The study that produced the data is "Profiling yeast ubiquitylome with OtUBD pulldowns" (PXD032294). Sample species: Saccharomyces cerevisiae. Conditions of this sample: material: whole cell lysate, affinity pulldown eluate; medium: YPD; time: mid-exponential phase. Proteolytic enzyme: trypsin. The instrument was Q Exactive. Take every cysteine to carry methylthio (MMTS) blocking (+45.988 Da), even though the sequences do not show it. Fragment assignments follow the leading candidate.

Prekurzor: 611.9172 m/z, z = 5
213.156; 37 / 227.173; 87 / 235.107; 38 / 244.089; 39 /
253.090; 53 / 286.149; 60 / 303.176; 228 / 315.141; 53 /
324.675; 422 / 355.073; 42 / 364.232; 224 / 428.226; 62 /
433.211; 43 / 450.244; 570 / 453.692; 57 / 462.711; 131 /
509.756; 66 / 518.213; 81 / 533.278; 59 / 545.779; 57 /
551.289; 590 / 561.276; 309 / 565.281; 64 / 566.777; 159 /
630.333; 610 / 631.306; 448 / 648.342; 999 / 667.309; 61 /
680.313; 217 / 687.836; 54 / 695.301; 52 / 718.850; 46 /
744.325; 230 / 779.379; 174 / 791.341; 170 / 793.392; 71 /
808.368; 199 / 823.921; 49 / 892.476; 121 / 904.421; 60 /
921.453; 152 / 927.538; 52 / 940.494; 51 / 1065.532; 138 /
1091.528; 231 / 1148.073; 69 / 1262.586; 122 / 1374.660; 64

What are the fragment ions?
- y3, 303.176
- y4, 450.244
- y5, 551.289
- y6, 648.342
- y6(2+), 324.675
- b2, 227.173
- b3, 364.232
- b8(2+), 428.226
- b9(2+), 509.756
- b10(2+), 566.777
- b12, 1374.660
- b12(2+), 687.836
- b19(2+), 1091.528
- b20(2+), 1148.073
- y3-NH3, 286.149
- y5-H2O, 533.278
- y6-H2O, 630.333
- y9-H2O, 927.538
- NE internal, 244.089
- DH internal, 253.090

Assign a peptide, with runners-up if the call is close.
LIHGPHAEYNEIQGWDHLALLPTFGAR
Match confidence: 0.99
Next best: n/a

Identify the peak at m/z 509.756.
The annotation at m/z 509.756 is b9(2+), which stands for the first 9 residues (LIHGPHAEY), charge 2+.

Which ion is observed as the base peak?
Ion y6 is the peak at m/z 648.342: the last 6 residues (PTFGAR), charge 1+.

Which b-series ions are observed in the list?
b2, b3, b8, b9, b10, b12, b19 and b20.

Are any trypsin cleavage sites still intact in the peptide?
Missed cleavages: none.